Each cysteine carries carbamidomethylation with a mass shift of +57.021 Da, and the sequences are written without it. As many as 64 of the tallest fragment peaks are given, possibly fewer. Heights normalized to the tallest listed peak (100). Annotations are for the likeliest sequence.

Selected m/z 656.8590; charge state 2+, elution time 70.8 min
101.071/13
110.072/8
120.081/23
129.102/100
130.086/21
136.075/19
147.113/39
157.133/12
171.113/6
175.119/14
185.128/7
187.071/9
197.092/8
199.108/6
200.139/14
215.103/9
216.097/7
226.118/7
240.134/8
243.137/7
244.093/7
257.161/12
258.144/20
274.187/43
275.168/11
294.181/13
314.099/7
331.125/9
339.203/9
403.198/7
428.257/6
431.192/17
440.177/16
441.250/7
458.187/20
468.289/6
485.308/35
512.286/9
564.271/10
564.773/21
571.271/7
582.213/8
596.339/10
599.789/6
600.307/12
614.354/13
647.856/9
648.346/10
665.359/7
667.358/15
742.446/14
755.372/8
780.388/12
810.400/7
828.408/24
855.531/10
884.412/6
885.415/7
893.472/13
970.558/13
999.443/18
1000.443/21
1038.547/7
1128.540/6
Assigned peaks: y1 +K = 147.113, y2 +Q = 275.168, y4 +PL = 485.308, y5 +E = 614.354, y6 +K = 742.446, y7 +L = 855.531, y8 +D = 970.558, b2 +(fo)-VS = 215.103, b4 +QD = 458.187, b5 +L = 571.271, b7 +KE = 828.408, b9 +PL = 1038.547, y1-H2O = 129.102, y1-NH3 = 130.086, y2-H2O = 257.161, y2-NH3 = 258.144, y5-H2O = 596.339, b2-H2O = 197.092, b4-H2O = 440.177, b7-H2O = 810.400, p-H2O++ = 647.856, p-NH3++ = 648.346, int. SQD = 331.125, int. PLQ = 339.203, imm Q = 101.071
First choice: (fo)-VSQDLKEPLQK
Estimated confidence: good, 85%
Runners-up: none of these - speculative, 15%
Molecular formula: C57H97N15O20 | Calculated monoisotopic mass: 1311.7034 Da | Precursor mass error: +0.0 ppm | Intensity explained: 50% | Stretches of unproven order: V1-S2, P8-L9

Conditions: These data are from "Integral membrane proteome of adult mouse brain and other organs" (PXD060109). Sample: Mus musculus. Sample conditions: genotype: wild type; material: skeletal muscle; extract: integral membrane fraction (carbonate-extracted); time: adult. Peptides were produced with trypsin as the protease.